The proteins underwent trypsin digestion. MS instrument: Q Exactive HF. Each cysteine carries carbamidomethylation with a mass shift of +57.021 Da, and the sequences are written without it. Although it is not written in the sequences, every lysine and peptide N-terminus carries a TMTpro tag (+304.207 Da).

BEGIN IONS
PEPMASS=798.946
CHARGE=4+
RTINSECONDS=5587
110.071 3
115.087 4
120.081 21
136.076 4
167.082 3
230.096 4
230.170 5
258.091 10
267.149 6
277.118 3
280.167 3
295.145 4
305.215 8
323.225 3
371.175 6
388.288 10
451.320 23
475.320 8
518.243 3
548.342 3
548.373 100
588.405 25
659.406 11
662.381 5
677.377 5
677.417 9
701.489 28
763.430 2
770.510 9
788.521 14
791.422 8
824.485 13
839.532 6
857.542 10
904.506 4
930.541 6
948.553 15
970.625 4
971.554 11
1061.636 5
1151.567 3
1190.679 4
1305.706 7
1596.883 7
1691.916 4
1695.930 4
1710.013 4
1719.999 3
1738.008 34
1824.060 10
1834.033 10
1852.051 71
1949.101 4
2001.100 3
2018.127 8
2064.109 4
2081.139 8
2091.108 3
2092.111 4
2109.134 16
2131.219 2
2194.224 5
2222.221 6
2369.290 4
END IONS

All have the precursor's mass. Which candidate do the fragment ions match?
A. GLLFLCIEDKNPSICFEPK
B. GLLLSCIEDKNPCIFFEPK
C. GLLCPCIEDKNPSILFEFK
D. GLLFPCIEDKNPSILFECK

B
Per candidate, the matched b and y ions number 7 for A, 19 for B, 3 for C and 3 for D.

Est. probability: 0.99
Explained peaks:
* 120.081 = imm. F
* 230.096 = PC-CO internal
* 258.091 = PC internal
* 267.149 = FF-CO internal
* 277.118 = FE internal
* 295.145 = FF internal
* 305.215 = tag ion
* 371.175 = PCI internal
* 451.320 = y1
* 475.320 = b2
* 518.243 = PCIF internal
* 548.373 = y2
* 588.405 = b3
* 659.406 = y3-H2O
* 662.381 = DKN internal
* 677.377 = EDK internal
* 677.417 = y3
* 701.489 = b4
* 770.510 = b5-H2O
* 788.521 = b5
* 791.422 = EDKN internal
* 824.485 = y4
* 930.541 = b6-H2O
* 948.553 = b6
* 971.554 = y5
* 1061.636 = b7
* 1190.679 = b8
* 1305.706 = b9
* 1596.883 = precursor++
* 1710.013 = a10
* 1719.999 = b10-H2O
* 1738.008 = b10
* 1824.060 = a11
* 1834.033 = b11-H2O
* 1852.051 = b11
* 1949.101 = b12
* 2081.139 = a13
* 2091.108 = b13-H2O
* 2092.111 = b13-NH3
* 2109.134 = b13
* 2194.224 = a14
* 2222.221 = b14
* 2369.290 = b15